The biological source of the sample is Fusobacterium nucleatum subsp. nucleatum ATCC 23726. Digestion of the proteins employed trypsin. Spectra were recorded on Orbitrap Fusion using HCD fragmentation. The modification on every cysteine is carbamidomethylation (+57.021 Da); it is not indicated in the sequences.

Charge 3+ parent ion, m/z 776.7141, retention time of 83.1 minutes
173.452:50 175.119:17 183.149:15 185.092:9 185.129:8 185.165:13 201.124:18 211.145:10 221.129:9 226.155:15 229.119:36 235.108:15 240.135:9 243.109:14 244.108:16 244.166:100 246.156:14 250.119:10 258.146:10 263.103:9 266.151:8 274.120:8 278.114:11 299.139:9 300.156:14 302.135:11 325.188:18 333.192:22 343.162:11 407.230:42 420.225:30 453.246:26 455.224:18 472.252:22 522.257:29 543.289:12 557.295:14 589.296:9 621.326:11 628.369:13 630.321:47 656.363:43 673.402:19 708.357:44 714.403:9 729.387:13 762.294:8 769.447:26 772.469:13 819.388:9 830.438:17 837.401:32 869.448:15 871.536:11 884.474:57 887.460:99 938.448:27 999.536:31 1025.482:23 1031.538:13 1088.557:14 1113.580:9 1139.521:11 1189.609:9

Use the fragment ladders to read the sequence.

The neutral mass is 2327.120 Da for the 3+ precursor at m/z 776.7141.

y ladder (C-terminus first), start = water + proton (19.018):
y2 244.166: +225.148 = a gap that may be K + P (this step gives no order)
y3 407.230: +163.064 = Y
y4 522.257: +115.027 = D
y5 621.326: +99.069 = V
y6 708.357: +87.031 = S
y7 837.401: +129.044 = E
y8 938.448: +101.047 = T
y9 1025.482: +87.034 = S
y10 1139.521: +114.039 = N
Subtract the last y ion from the whole peptide (MH+): 1188.61 = a stretch of undetermined residues

Here is the b series, read from the N-terminus and starting from a proton (1.007):
b2 258.146: +257.139 = a gap that may be E + K, or R + T (this step gives no order)
b? 557.295: +299.149 = a gap that may be L/I + W (this step gives no order)
b? 656.363: +99.068 = V
b? 769.447: +113.084 = L/I
b? 884.474: +115.027 = D
b? 1031.538: +147.064 = F
b? 1088.557: +57.019 = G
b? 1189.609: +101.052 = T

Sequence with mass gaps: <257.139><299.149>VLDFGTNSTESVDY<225.148>. Read L as L or I.

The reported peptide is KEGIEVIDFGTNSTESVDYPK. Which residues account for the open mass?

The gap of 257.139 is KE, calculated 257.138.
The gap of 299.149 is GIE, calculated 299.148.
The gap of 225.148 is PK, calculated 225.148.
Whole peptide: calculated 2327.117 Da, measured 2327.120.

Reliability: very strong, 99%
Peaks accounted for: 244.166 -> y2, 884.474 -> b8, 708.357 -> y6, 656.363 -> b6, 407.230 -> y3, 837.401 -> y7, 522.257 -> y4, 938.448 -> y8, 769.447 -> b7, 1025.482 -> y9, 226.155 -> y2-H2O, 557.295 -> b5, 300.156 -> int. EGI, 1088.557 -> b10, 1031.538 -> b9, 628.369 -> a6, 302.135 -> int. SVD, 1139.521 -> y10, 621.326 -> y5, 258.146 -> b2, 819.388 -> y7-H2O, 240.135 -> b2-H2O, 1189.609 -> b11
Likely co-fragmented peptide: VENYGSEVPLNQIGTVSAPEAR (3+), giving 175.119 -> y1, 229.119 -> b2, 246.156 -> y2, 343.162 -> b3, 472.252 -> y4, 543.289 -> y5, 630.321 -> y6, 729.387 -> y7, 830.438 -> y8, 887.460 -> y9